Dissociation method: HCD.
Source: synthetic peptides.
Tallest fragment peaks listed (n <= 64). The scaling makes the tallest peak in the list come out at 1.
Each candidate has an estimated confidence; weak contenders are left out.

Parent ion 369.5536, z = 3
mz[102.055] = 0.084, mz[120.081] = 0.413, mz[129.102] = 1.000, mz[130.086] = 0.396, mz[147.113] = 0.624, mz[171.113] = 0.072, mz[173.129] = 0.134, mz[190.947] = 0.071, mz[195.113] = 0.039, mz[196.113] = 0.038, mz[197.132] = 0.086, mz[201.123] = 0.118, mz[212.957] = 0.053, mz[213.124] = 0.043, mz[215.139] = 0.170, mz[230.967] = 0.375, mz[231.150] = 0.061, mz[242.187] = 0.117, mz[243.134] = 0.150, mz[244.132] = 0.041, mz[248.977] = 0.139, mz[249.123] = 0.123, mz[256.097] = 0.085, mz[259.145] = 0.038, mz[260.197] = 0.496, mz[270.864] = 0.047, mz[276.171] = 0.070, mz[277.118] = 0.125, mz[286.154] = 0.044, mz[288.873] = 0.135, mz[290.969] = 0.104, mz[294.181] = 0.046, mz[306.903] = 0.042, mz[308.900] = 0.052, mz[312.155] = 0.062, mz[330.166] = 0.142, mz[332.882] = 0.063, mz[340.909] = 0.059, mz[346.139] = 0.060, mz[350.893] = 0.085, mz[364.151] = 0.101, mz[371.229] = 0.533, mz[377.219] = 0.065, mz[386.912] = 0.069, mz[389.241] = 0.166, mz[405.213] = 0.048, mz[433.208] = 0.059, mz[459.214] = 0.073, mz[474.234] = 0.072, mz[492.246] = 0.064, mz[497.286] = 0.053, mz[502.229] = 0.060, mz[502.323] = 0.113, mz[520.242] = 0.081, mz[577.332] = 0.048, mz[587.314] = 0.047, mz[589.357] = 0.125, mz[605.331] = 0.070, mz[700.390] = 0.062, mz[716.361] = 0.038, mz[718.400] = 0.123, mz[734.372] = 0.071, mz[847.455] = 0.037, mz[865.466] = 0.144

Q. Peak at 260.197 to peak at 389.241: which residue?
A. The distance between the peaks is 129.044, which fits the residue mass of glutamate (E), 129.043.

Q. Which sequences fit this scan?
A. IKFESLEIK - confident, 99%

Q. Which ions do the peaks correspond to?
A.
y(1)	147.113
y(2)	260.197
y(3)	389.241
y(4)	502.323
y(5)	589.357
y(7)	865.466
y(8)(2+)	497.286
b(2)	242.187
b(5)	605.331
b(7)	847.455
y(1)-18	129.102
y(1)-17	130.086
y(3)-18	371.229
b(5)-18	587.314
a(5)	577.332
int SL-28	173.129
int SL	201.123
int LE-28	215.139
int LE	243.134
int FE-28	249.123
int KF	276.171
int FE	277.118
int ESL-18	312.155
int ESL	330.166
int FES-18	346.139
int FES	364.151
int KFE	405.213
int KFES	492.246
immonium E	102.055
immonium F	120.081

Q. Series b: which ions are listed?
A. b2, b5 and b7.

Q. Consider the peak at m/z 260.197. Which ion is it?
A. m/z: 260.197 | Ion: y(2) | Description: the last 2 residues (IK), charge 1+